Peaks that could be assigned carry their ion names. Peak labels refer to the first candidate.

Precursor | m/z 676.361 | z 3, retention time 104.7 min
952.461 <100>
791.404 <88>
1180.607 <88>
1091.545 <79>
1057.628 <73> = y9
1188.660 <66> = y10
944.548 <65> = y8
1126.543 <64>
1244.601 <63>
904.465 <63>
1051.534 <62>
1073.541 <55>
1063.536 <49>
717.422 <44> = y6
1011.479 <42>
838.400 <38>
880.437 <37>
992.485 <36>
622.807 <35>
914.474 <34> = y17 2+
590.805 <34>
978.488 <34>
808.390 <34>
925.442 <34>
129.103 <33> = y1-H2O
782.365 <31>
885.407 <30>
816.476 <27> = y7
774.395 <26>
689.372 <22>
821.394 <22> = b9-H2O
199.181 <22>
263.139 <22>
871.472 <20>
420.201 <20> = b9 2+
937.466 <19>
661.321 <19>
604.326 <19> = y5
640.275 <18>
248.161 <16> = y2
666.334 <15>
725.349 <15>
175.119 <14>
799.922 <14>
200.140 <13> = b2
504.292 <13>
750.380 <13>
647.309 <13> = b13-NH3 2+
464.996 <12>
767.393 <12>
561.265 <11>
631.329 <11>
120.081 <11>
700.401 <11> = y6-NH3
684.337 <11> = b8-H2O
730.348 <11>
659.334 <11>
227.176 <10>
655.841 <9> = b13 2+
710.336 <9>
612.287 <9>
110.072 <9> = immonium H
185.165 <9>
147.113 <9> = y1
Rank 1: AKTEGSAGHMIQVLNLETK
Confidence: 0.99
Modifications: none
Calculated mass: 2026.0517 Da
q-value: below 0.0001
From protein: Clathrin heavy chain (BN1205_084360, B9PTE8)
Protein's organism: Toxoplasma gondii
Precursor neutral mass: 2026.061 Da

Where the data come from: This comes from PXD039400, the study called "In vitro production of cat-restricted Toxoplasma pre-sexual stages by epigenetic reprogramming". Species in the dataset: Homo sapiens and Toxoplasma gondii RH. Sample conditions: strain: RH AP2XII-1 mAID / AP2XI-2 mAID; material: infected human foreskin fibroblast cells; genotype: AP2XII-1 and AP2XI-2 conditional double knockdown (auxin-inducible degron); treatment: indole-3-acetic acid (AP2 depletion); time: 48 h; medium: DMEM with 10% fetal bovine serum. Digest: trypsin. MS/MS acquired on Q Exactive HF.